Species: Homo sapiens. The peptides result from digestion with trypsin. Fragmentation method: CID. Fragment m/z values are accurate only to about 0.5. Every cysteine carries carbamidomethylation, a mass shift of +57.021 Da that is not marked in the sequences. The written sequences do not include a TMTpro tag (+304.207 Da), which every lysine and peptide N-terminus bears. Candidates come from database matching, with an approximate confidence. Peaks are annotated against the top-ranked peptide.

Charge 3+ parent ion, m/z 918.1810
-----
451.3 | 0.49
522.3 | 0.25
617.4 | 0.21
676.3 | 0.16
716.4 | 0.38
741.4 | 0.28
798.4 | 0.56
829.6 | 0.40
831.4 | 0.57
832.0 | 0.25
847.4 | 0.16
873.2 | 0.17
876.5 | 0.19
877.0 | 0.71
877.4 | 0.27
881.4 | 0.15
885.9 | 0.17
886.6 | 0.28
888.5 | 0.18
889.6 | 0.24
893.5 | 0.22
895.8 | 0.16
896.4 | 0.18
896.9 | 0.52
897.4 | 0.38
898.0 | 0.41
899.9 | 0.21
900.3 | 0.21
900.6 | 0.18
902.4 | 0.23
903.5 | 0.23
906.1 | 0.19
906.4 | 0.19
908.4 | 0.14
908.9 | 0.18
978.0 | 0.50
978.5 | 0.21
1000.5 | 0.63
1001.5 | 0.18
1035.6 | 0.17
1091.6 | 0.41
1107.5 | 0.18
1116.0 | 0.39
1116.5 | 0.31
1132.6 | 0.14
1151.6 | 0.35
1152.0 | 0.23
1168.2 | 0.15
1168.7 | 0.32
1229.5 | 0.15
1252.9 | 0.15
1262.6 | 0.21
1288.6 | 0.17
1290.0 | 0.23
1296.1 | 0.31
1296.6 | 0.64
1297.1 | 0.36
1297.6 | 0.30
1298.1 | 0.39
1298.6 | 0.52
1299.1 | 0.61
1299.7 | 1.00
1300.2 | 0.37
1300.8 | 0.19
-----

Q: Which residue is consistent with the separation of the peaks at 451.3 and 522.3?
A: That is a gap of 71.0, so it matches alanine (A) (residue mass 71.0).

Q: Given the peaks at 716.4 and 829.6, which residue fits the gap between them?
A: The separation is 113.2, consistent with leucine or isoleucine (L/I) at residue mass 113.1.

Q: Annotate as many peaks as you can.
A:
| m/z | ion |
|---|---|
| 451.3 | y1 |
| 522.3 | y2 |
| 617.4 | b3 |
| 716.4 | b4 |
| 798.4 | y4 |
| 829.6 | b5 |
| 831.4 | y9++ |
| 877.0 | b10++ |
| 978.0 | b12++ |
| 1000.5 | y6 |
| 1001.5 | y6 13C |
| 1091.6 | b7 |
| 1116.0 | b14++ |
| 1132.6 | y14++ |
| 1151.6 | b15++ |
| 1168.2 | y15++ |
| 1229.5 | y8 |

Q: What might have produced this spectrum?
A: LAQVIFDKNDSDFEAK
Chance of being right: 99%

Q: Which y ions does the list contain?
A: y1, y2, y4, y6, y8, y9, y14 and y15.

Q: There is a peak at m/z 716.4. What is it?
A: The peak at m/z 716.4 belongs to b4, i.e. the first 4 residues (LAQV), charge 1+.